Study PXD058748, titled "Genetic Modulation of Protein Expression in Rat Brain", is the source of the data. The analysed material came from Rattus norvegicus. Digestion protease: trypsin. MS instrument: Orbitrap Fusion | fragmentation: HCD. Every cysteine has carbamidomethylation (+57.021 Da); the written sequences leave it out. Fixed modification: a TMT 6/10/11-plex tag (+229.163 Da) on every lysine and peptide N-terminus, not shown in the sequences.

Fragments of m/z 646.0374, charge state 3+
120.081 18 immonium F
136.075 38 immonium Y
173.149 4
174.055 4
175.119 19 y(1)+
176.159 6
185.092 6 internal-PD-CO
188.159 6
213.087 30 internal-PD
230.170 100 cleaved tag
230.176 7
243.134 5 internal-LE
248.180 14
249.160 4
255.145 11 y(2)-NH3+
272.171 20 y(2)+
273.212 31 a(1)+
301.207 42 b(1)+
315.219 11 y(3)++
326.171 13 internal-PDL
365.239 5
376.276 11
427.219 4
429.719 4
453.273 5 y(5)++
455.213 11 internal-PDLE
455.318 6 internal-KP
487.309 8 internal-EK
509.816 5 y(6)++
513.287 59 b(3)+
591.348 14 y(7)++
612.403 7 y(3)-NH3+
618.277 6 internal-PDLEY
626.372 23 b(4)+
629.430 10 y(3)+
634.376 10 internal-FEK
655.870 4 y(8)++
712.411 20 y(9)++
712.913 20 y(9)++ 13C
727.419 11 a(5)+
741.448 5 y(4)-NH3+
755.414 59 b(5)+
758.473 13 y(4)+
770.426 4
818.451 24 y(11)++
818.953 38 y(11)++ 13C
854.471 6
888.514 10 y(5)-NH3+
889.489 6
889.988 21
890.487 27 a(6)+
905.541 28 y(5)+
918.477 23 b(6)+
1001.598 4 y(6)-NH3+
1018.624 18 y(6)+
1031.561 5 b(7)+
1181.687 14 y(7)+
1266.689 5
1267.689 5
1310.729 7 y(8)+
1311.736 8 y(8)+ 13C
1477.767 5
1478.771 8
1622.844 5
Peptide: APDLEYLFEKPR, 99%
PTMs: only the fixed ones | Chemical formula: C85[13C]8H144N18[15N]2O24 | Calculated monoisotopic mass: 1935.0871 Da | Bond coverage: 10 of 11 | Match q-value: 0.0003 | Protein's organism: Rattus norvegicus